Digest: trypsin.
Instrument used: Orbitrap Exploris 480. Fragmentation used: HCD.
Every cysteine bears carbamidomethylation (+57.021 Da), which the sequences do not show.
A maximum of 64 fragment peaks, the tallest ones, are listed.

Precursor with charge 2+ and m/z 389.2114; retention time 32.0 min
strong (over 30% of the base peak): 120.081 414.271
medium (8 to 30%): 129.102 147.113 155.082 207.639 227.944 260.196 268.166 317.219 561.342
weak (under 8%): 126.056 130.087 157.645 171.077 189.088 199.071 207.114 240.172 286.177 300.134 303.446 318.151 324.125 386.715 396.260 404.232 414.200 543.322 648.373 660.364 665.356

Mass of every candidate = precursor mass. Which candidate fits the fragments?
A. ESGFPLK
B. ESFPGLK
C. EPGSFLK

Candidate B, ESFPGLK. The counts of b and y ions that match are 4 for A, 7 for B and 3 for C.

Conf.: secure
Matched peaks: 147.113 y1, 260.196 y2, 317.219 y3, 414.271 y4, 207.639 y4(2+), 561.342 y5, 648.373 y6, 129.102 y1-H2O, 130.087 y1-NH3, 396.260 y4-H2O, 199.071 b2-H2O, 189.088 a2, 155.082 PG internal, 268.166 PGL internal, 120.081 F immonium